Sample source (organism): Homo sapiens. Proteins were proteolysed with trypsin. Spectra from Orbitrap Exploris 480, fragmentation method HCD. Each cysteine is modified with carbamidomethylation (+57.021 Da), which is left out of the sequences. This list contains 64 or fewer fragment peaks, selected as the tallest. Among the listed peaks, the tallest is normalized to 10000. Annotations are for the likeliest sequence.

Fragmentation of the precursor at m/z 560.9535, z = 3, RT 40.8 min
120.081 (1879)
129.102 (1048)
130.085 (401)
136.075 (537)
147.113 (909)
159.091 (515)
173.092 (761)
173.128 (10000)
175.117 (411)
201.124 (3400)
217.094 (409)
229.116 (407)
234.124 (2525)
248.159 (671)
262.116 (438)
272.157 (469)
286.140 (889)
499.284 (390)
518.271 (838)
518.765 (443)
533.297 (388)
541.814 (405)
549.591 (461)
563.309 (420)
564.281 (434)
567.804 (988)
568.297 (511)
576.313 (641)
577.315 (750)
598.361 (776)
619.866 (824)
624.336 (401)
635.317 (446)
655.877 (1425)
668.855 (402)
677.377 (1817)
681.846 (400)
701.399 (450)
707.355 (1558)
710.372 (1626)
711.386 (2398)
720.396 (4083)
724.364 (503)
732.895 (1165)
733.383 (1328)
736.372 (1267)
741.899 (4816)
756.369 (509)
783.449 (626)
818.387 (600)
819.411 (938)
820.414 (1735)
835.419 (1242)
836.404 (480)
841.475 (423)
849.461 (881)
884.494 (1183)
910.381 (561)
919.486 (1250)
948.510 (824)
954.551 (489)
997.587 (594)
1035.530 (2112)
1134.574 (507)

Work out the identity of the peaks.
{"imm. F": 120.081, "y1-H2O": 129.102, "y1-NH3": 130.085, "y1": 147.113, "a2": 234.124, "b2": 262.116, "internal GDL": 286.140, "y9++": 518.271, "y10++": 567.804, "y11++": 624.336, "y12++": 681.846, "y6": 707.355, "y13++": 710.372, "y7-NH3": 818.387, "y7": 835.419, "y8": 948.510, "y9": 1035.530}

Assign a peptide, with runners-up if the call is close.
NFGDLVSIQSESEKK (99%)

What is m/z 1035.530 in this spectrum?
The peak at m/z 1035.530 is assigned to y9, which represents the last 9 residues (SIQSESEKK), charge 1+.

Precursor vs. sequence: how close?
The deviation from the calculated m/z of 560.9528 is +1.2 ppm.